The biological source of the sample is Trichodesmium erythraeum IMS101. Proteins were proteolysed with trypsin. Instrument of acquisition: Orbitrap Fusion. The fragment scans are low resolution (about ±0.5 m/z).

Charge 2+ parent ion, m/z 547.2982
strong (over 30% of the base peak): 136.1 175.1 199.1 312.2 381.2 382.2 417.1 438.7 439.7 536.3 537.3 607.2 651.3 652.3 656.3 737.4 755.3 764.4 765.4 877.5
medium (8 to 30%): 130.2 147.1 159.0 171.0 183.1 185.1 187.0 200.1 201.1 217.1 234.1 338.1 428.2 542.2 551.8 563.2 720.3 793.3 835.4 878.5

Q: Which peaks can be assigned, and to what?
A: 136.1 = Y immonium, 175.1 = y1+, 199.1 = b2-H2O+, 217.1 = b2+, 312.2 = b3-H2O+, 338.1 = y2+, 536.3 = y4+, 651.3 = y5+, 652.3 = y5+ isotope, 764.4 = y6+, 877.5 = y7+

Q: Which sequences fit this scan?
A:
1. DTIIDVVYR [99%]

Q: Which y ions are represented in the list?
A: y1, y2, y4, y5, y6 and y7.

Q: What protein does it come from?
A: Imidazole glycerol phosphate synthase subunit HisF (hisF, Q114P8), residues 60 to 68.

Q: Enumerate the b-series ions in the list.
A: b2.

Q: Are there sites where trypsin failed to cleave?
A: No missed sites.